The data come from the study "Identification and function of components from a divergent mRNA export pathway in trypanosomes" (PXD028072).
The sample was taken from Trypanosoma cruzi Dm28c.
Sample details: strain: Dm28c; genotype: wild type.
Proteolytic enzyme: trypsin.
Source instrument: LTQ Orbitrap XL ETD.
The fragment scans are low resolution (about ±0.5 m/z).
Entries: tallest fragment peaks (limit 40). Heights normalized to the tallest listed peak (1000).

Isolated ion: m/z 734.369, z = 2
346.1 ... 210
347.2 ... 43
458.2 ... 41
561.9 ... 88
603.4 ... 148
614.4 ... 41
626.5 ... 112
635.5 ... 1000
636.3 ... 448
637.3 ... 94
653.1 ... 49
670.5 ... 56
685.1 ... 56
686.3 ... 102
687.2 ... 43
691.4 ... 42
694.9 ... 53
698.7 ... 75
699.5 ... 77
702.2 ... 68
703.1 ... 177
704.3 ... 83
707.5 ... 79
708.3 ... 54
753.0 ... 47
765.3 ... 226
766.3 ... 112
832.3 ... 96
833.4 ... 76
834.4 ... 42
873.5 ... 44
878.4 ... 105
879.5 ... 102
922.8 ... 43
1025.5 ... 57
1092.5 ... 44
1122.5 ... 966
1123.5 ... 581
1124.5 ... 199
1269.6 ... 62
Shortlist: {"VVM[Oxidation]PFLEGFQER": "very strong"}
Mods: oxidation on M3 | Calculated monoisotopic mass: 1466.7228 Da | Matched intensity: 71% | From protein: Cytochrome P450 (TCDM_06603, V5AWA4) | Position in protein: 262-273 | Neutral mass: 1466.723 Da
Interpreted peaks: 636.3 is y5+ | 765.3 is y6+ | 878.4 is y7+ | 1025.5 is y8+ | 1122.5 is y9+ | 561.9 is y9++ | 1269.6 is y10+ | 635.5 is y10++ | 346.1 is b3+ | 832.3 is b7+ | 626.5 is y10-H2O++ | 686.3 is b6-NH3+ | 637.3 is y5+ isotope | 687.2 is b6-NH3+ isotope | 766.3 is y6+ isotope | 1123.5 is y9+ isotope